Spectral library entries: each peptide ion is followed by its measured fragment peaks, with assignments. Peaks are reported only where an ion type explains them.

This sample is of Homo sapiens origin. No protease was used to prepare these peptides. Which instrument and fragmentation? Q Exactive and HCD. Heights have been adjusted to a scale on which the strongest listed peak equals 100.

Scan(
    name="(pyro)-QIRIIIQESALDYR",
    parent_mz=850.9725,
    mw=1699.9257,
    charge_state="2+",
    mz_array=[136.076, 175.119, 338.182, 477.278, 590.360, 604.312, 620.311, 724.361, 841.959, 842.466, 977.583, 981.464, 1094.561, 1248.738, 1320.723, 1363.762],
    intensity_array=[5.1, 5.3, 100.0, 3.0, 7.1, 6.0, 2.5, 4.9, 4.7, 5.9, 4.6, 3.0, 5.9, 2.9, 4.0, 68.5],
    ann=["imm. Y", "y1", "y2", "b4-17", "b5-17", "y10^2+", "y5-17", "y6", "p-18^2+", "p-17^2+", "b8", "y8", "y9", "b11", "y11", "b12"]
)
Match confidence: 0.99

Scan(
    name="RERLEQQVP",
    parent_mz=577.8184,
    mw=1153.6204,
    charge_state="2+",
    mz_array=[84.045, 86.097, 101.071, 102.055, 116.071, 215.139, 286.151, 342.693, 356.190, 398.210, 406.723, 462.238, 470.752, 511.773, 520.286, 538.305, 667.353, 684.380, 795.415, 869.485, 923.470, 998.520, 1022.539],
    intensity_array=[9.3, 34.3, 9.9, 5.3, 31.6, 9.3, 9.9, 5.4, 3.3, 4.7, 9.2, 18.1, 55.0, 11.9, 100.0, 3.7, 5.9, 7.9, 7.0, 7.9, 16.2, 4.0, 14.3],
    ann=["imm. E-18", "imm. L/I", "imm. Q", "imm. E", "y1", "y2", "b2", "b5^2+", "int(QQV)", "b6-17^2+", "b6^2+", "b7-17^2+", "b7^2+", "b8-17^2+", "b8^2+", "b4-17", "b5-17", "b5", "b6-17", "y7", "b7-17", "y8", "b8-17"]
)
Match confidence: 0.99

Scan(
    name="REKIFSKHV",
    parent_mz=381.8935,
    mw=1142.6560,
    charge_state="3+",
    mz_array=[84.045, 84.081, 86.097, 102.055, 110.072, 118.087, 120.081, 255.143, 255.166, 264.169, 268.141, 286.149, 309.173, 376.221, 414.247, 445.268, 445.768, 470.273, 504.793, 513.795, 527.331, 617.342, 889.525],
    intensity_array=[27.2, 48.0, 100.0, 14.7, 29.0, 24.8, 16.2, 13.5, 3.6, 6.8, 3.6, 6.5, 7.1, 6.9, 23.3, 5.0, 5.1, 7.7, 13.0, 7.0, 5.3, 10.7, 6.2],
    ann=["imm. E-18", "imm. K-17", "imm. L/I", "imm. E", "imm. H", "y1", "imm. F", "y2", "b4-18^2+", "b4^2+", "b2-18", "b2", "y5^2+", "p-17^3+", "b3", "b7^2+", "b7^2+ 13C", "y4", "b8-18^2+", "b8^2+", "b4", "y5", "b7"]
)
Match confidence: 0.99

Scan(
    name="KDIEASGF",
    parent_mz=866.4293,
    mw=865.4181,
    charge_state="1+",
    mz_array=[60.046, 84.045, 84.081, 86.097, 101.108, 120.081, 166.087, 244.129, 357.214, 468.245, 486.257, 510.217, 529.301, 539.283, 557.294, 626.322, 644.325, 701.347, 848.419, 849.407],
    intensity_array=[8.8, 8.0, 100.0, 76.4, 13.7, 8.6, 7.5, 30.2, 37.9, 29.1, 66.6, 8.4, 20.6, 21.5, 88.8, 32.4, 60.4, 34.2, 53.9, 18.6],
    ann=["imm. S", "imm. E-18", "imm. K-17", "imm. L/I", "a1", "imm. F", "y1", "b2", "b3", "b4-18", "b4", "y5", "a5", "b5-18", "b5", "b6-18", "b6", "b7", "p-18", "p-17"]
)
Match confidence: 0.99

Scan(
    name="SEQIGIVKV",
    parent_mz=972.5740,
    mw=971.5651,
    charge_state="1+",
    mz_array=[72.081, 84.081, 86.097, 101.071, 217.083, 228.171, 246.181, 345.140, 345.249, 383.267, 458.226, 458.335, 497.237, 515.249, 515.357, 600.334, 610.320, 628.332, 628.440, 699.400, 709.389, 710.382, 727.397, 756.495, 954.563, 955.536],
    intensity_array=[17.9, 31.1, 48.5, 23.9, 10.5, 13.5, 22.0, 45.6, 27.4, 9.5, 24.9, 15.9, 14.1, 78.3, 47.9, 29.5, 32.3, 100.0, 22.1, 15.2, 18.2, 9.9, 57.5, 15.9, 48.4, 42.0],
    ann=["imm. V", "imm. K-17", "imm. L/I", "imm. Q", "b2", "y2-18", "y2", "b3", "y3", "int(IGIV)", "b4", "y4", "b5-18", "b5", "y5", "a6", "b6-18", "b6", "y6", "a7", "b7-18", "b7-17", "b7", "y7", "p-18", "p-17"]
)
Match confidence: 0.99